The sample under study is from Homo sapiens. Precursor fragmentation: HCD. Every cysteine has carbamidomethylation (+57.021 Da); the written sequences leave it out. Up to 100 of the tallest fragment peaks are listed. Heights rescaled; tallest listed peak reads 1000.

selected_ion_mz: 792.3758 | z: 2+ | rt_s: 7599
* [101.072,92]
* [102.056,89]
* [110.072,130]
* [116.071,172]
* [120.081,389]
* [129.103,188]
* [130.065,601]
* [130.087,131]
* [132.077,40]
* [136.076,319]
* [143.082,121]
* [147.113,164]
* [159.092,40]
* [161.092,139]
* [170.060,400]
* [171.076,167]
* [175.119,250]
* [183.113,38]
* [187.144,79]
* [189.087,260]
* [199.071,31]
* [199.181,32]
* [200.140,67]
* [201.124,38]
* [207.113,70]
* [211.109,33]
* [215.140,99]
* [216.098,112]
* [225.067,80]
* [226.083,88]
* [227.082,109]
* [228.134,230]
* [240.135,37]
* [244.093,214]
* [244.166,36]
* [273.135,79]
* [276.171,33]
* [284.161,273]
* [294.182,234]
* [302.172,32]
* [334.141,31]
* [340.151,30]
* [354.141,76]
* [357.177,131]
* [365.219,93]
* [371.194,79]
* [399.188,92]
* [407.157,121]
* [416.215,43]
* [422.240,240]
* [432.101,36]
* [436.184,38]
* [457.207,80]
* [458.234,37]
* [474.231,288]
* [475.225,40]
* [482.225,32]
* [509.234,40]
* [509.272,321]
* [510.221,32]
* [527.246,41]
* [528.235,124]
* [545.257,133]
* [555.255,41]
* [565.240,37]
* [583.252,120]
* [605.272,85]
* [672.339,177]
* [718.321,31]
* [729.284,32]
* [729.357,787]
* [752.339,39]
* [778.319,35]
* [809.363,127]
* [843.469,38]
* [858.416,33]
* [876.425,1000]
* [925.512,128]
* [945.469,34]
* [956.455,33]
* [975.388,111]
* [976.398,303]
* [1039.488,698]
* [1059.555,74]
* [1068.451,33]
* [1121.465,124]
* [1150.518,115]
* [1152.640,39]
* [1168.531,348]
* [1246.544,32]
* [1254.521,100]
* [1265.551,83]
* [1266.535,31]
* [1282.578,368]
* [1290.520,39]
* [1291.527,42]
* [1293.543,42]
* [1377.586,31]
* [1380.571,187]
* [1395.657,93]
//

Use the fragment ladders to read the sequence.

Precursor m/z = 792.3758, charge = 2+, neutral mass = 1582.737 Da.

y-ion series, C-terminus onward, starting at 19.018 (water plus a proton):
y1 147.113: +128.095 = K
y2 294.182: +147.069 = F
y3 365.219: +71.037 = A
y4 422.240: +57.021 = G
y5 509.272: +87.032 = S
y6 672.339: +163.067 = Y
y7 729.357: +57.018 = G
y8 876.425: +147.068 = F
y9 1039.488: +163.063 = Y
y10 1168.531: +129.043 = a mass that would fit E
y11 1282.578: +114.047 = N
y12 1395.657: +113.079 = L/I
From the last y ion up to MH+: 188.09 = possibly S + T

Stepping through the b ions from the N-terminus, beginning from a proton (1.007):
b2 189.087: +188.080 = possibly G + M, or S + T
b3 302.172: +113.085 = L/I
b4 416.215: +114.043 = N
b5 545.257: +129.042 = a mass that would fit E

What the steps support is <gap 188.080>LN<gap 129.042>YFGYSGAFK; they leave the rest open. L stands for leucine or isoleucine, which have the same mass.

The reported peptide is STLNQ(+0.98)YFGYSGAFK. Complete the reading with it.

The gap of 188.080 is ST, calculated 188.080.
The gap of 129.042 is Q(+0.98), calculated 129.043.
Peptide mass: 1582.730 Da (calculated).

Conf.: high, 99%
Assigned peaks: 120.081: imm. F, 129.103: y1-H2O+, 130.087: y1-NH3+, 136.076: imm. Y, 147.113: y1+, 161.092: a2+, 171.076: b2-H2O+, 187.144: internal TL-CO, 189.087: b2+, 200.140: internal LN-CO, 215.140: internal TL, 216.098: internal SGA, 228.134: internal LN, 244.093: internal NQ(+0.98), 276.171: y2-H2O+, 284.161: b3-H2O+, 294.182: y2+, 302.172: b3+, 357.177: internal LNQ(+0.98), 365.219: y3+, 399.188: b4-NH3+, 407.157: internal NQ(+0.98)Y, 416.215: b4+, 422.240: y4+, 509.272: y5+, 527.246: b5-H2O+, 528.235: b5-NH3+, 545.257: b5+, 672.339: y6+, 729.357: y7+, 858.416: y8-H2O+, 876.425: y8+, 1039.488: y9+, 1150.518: y10-H2O+, 1168.531: y10+, 1265.551: y11-NH3+, 1282.578: y11+, 1395.657: y12+